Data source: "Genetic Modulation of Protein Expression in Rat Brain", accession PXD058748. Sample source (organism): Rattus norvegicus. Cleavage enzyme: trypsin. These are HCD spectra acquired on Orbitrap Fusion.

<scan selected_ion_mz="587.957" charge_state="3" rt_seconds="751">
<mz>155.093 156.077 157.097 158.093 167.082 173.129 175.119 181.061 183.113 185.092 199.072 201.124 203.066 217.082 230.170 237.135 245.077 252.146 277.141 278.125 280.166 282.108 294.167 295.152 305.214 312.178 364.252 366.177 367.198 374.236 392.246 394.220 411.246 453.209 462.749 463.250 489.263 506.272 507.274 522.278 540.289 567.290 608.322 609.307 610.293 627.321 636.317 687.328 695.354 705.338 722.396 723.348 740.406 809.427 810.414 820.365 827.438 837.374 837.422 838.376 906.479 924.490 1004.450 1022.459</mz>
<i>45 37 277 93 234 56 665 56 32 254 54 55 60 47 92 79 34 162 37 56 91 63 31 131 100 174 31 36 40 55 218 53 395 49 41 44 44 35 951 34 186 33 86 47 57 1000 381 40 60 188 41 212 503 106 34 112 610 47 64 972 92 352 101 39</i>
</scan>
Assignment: [+304.2071]-SDESDPSLSEVHR
Probability: 0.99
Alternatives: none in contention
Share of listed intensity explained: 91%
Bonds covered: 12 of 12
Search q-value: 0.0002
Observed mass: 1760.849 Da
Residues whose order the peaks leave open: none
Assignments: y1 = 175.119 | y2 = 312.178 | y3 = 411.246 | y4 = 540.289 | y5 = 627.321 | y6 = 740.406 | y7 = 827.438 | y8 = 924.490 | y8^2+ = 462.749 | b1 = 392.246 | b2 = 507.274 | b3 = 636.317 | b4 = 723.348 | b5 = 838.376 | b7 = 1022.459 | y1-NH3 = 158.093 | y2-H2O = 294.167 | y2-NH3 = 295.152 | y3-NH3 = 394.220 | y4-H2O = 522.278 | y5-H2O = 609.307 | y5-NH3 = 610.293 | y6-H2O = 722.396 | y7-H2O = 809.427 | y7-NH3 = 810.414 | y8-H2O = 906.479 | b2-H2O = 489.263 | b4-H2O = 705.338 | b5-H2O = 820.365 | b7-H2O = 1004.450 | a1 = 364.252 | a3 = 608.322 | a4 = 695.354 | internal PS-CO = 157.097 | internal PS-H2O = 167.082 | internal SL-CO = 173.129 | internal SL-H2O = 183.113 | internal PS = 185.092 | internal ES-H2O = 199.072 | internal SL = 201.124 | internal SD = 203.066 | internal ES = 217.082 | internal VH = 237.135 | internal DE = 245.077 | internal EVH = 366.177 | internal SEVH = 453.209 | intact tag = 305.214 | y8^2+ isotope = 463.250